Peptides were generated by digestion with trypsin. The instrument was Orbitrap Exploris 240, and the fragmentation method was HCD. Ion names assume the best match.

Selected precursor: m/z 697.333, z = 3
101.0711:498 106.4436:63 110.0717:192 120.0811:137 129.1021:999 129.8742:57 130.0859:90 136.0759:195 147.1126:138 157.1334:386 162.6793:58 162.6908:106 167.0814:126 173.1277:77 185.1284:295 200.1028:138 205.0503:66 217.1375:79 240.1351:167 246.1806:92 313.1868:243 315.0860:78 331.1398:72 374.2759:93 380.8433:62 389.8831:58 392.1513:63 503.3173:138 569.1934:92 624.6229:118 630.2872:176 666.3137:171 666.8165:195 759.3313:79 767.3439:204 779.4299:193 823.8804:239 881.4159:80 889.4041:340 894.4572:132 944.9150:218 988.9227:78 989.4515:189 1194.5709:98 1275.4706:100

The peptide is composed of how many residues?
18 residues in total.

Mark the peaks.
y1+ (147.1126), y2+ (246.1806), y3+ (374.2759), y4+ (503.3173), y6+ (779.4299), y7+ (894.4572), y10+ (1194.5709), y11++ (666.3137), y13++ (767.3439), y14++ (823.8804), y15++ (889.4041), b2+ (185.1284), b3+ (313.1868), y1-H2O+ (129.1021), y1-NH3+ (130.0859), y16-NH3++ (944.9150), a2+ (157.1334), internal AQ (200.1028), imm(Q) (101.0711), imm(H) (110.0717), imm(F) (120.0811), y11++ isotope (666.8165)

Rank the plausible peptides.
LAQMISDHNDADFEEKVK, 0.99

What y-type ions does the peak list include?
y1, y2, y3, y4, y6, y7, y10, y11, y13, y14 and y15.

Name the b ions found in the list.
b2 and b3.